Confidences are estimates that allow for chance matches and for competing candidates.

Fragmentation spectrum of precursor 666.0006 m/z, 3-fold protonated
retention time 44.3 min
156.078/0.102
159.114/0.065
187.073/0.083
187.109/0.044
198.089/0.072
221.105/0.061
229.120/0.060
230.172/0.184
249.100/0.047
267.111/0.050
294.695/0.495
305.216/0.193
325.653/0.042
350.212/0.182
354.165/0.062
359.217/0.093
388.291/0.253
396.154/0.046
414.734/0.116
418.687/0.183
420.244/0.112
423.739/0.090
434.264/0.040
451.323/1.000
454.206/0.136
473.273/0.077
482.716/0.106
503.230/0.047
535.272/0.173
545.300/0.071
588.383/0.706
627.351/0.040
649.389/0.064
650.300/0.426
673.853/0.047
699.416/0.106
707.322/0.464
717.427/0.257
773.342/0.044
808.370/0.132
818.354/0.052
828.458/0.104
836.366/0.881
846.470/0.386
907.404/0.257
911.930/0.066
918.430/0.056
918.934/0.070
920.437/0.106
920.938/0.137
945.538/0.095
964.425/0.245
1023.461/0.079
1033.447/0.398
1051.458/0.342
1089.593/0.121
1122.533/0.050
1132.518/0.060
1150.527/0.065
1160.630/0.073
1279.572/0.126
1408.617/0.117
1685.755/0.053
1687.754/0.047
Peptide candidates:
1) (+304.21)-DDDGEAGSVEEHK(+304.21) - confident
PTMs: a TMTpro tag on the N-terminus and a TMTpro tag on K13
Monoisotopic mass: 1994.9678 Da
Error: +6.1 ppm
Explained intensity: 82%
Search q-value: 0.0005
Measured neutral mass: 1994.980 Da
Residues the ladder does not order: none
Ions assigned: 451.32 = y1, 588.38 = y2, 294.70 = y2++, 717.43 = y3, 359.22 = y3++, 846.47 = y4, 423.74 = y4++, 945.54 = y5, 473.27 = y5++, 1089.59 = y7, 545.30 = y7++, 1160.63 = y8, 673.85 = y10++, 420.24 = b1, 535.27 = b2, 650.30 = b3, 707.32 = b4, 836.37 = b5, 907.40 = b6, 964.43 = b7, 1051.46 = b8, 1150.53 = b9, 1279.57 = b10, 1408.62 = b11, 773.34 = b12++, 699.42 = y3-H2O, 350.21 = y3-H2O++, 828.46 = y4-H2O, 414.73 = y4-H2O++, 818.35 = b5-H2O, 1033.45 = b8-H2O, 1132.52 = b9-H2O, 808.37 = a5, 1023.46 = a8, 1122.53 = a9, 159.11 = internal SV-CO, 187.07 = internal GE, 187.11 = internal SV, 229.12 = internal VE, 249.10 = internal EH-H2O, 267.11 = internal EH, 396.15 = internal EEH, 305.22 = tag ion

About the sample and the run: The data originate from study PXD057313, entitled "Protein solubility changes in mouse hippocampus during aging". The sample originates from Mus musculus. The study examines how protein solubility changes in the mouse hippocampus during aging, profiling soluble and insoluble protein fractions. Samples from different ages and fractions were labelled with 18-plex TMT, pooled, and fractionated by basic pH reverse phase chromatography, so each run holds all conditions. Digestion: trypsin. Note that the data were acquired on Orbitrap Exploris 480 with HCD fragmentation.